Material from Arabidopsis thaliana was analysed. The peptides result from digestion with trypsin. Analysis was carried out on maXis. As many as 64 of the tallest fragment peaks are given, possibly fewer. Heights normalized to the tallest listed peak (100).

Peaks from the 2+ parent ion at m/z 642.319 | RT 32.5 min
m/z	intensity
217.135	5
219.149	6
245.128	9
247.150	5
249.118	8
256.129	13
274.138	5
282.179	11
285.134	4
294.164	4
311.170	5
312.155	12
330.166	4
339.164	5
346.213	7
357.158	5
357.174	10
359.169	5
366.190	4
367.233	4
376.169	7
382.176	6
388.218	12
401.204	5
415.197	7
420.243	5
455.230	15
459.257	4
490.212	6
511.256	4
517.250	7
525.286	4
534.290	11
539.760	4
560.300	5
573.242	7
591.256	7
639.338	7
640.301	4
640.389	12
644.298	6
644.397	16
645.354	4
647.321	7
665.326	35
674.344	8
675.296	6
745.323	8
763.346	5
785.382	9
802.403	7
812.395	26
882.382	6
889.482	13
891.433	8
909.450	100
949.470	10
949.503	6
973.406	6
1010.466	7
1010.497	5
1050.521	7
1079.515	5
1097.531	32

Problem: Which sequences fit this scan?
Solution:
#1 SVSTPFMNTTAK: very strong, 99%

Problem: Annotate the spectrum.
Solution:
m/z 217.135: internal-PF-28
m/z 245.128: internal-PF
m/z 256.129: b3-18
m/z 274.138: b3
m/z 357.174: b4-18
m/z 376.169: internal-PFM
m/z 420.243: y4
m/z 455.230: y8^2
m/z 490.212: internal-PFMN
m/z 534.290: y5
m/z 591.256: internal-PFMNT
m/z 647.321: y6-18
m/z 665.326: y6
m/z 812.395: y7
m/z 891.433: y8-18
m/z 909.450: y8
m/z 1010.497: y9
m/z 1079.515: y10-18
m/z 1097.531: y10